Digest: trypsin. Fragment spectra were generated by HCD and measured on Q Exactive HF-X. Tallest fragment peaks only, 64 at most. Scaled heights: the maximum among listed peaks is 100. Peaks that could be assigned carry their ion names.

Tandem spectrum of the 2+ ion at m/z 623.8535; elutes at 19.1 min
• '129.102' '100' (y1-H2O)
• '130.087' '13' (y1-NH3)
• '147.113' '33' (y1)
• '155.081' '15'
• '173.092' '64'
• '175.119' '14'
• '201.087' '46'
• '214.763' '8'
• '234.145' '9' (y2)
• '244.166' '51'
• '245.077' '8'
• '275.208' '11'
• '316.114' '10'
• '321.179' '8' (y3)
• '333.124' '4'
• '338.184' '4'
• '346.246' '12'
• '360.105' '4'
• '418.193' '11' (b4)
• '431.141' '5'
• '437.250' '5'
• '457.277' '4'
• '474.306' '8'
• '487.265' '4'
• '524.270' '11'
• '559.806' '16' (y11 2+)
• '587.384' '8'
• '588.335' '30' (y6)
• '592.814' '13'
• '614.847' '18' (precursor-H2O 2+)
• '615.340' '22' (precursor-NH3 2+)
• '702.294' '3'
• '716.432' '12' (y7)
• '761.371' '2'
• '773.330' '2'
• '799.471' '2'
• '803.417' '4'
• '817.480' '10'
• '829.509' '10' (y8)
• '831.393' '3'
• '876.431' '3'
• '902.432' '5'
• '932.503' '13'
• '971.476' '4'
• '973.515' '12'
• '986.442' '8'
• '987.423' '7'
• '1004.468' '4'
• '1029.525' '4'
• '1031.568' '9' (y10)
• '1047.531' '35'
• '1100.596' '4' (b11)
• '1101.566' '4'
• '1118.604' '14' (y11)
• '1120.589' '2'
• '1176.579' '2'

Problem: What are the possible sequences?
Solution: KSSDIKPGLSSK
How sure: high, 99%
Probable second peptide in the scan: AEDDETLQAKK (2+, m/z 624.31): 201.087 is b2, 275.208 is y2, 316.114 is b3, 346.246 is y3, 431.141 is b4, 474.306 is y4, 587.384 is y5, 817.480 is y7, 932.503 is y8, 1047.531 is y9, 1176.579 is y10